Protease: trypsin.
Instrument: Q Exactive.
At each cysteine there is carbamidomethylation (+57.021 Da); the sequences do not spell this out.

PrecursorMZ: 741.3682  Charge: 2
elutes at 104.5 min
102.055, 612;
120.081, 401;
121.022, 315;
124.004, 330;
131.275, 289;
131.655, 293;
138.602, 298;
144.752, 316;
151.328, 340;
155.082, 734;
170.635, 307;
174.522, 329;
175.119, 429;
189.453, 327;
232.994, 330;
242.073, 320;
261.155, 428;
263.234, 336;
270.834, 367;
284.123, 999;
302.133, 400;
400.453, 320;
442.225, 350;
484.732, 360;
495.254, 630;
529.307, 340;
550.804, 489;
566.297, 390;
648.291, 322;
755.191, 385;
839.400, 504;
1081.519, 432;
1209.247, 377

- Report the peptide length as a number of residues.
  13 amino acid residues.

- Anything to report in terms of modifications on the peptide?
  No, there is none to report.

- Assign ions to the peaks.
  y2 = 261.155 | y4 = 495.254 | y5 = 566.297 | y7 = 839.400 | y9 = 1081.519 | b3 = 302.133 | b2-H2O = 155.082 | b3-H2O = 284.123 | imm. E = 102.055 | imm. F = 120.081

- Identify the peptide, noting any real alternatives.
  ATEVELSWASFNK
Conf.: confident, 99%

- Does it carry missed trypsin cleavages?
  None were missed.